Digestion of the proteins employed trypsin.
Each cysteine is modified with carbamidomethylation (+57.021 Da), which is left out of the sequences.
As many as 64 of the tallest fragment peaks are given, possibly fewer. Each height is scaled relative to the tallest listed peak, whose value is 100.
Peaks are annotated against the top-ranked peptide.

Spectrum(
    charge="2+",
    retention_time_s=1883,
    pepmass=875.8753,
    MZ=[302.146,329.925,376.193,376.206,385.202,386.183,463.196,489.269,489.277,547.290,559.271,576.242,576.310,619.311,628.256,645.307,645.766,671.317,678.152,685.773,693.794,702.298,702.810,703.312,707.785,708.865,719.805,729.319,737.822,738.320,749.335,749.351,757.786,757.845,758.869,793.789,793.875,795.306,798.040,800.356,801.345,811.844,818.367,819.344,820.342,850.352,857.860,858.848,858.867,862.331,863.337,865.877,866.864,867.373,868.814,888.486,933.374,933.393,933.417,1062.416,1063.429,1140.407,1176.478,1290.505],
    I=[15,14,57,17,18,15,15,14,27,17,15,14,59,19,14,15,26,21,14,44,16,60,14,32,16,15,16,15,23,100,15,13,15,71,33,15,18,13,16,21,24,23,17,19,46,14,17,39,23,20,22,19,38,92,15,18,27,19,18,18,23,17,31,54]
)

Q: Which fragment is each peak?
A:
867.37  precursor-NH3++
702.30  y11++
576.31  y5
376.19  y3
1290.51  y10
866.86  precursor-H2O++
1176.48  y9
489.28  y4
933.37  y7
645.77  y10++
801.35  b7-NH3
737.82  y12++
671.32  b6-H2O
800.36  b7-H2O
819.34  y6
1062.42  y8
818.37  b7
693.79  y11-NH3++
729.32  y12-NH3++

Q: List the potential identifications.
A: EFALNNENY[+79.9663]SLSNR
Certainty: 99%
Also possible: none

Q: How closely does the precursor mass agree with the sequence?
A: Using the theoretical m/z of 875.8752, one obtains an error of +0.1 ppm.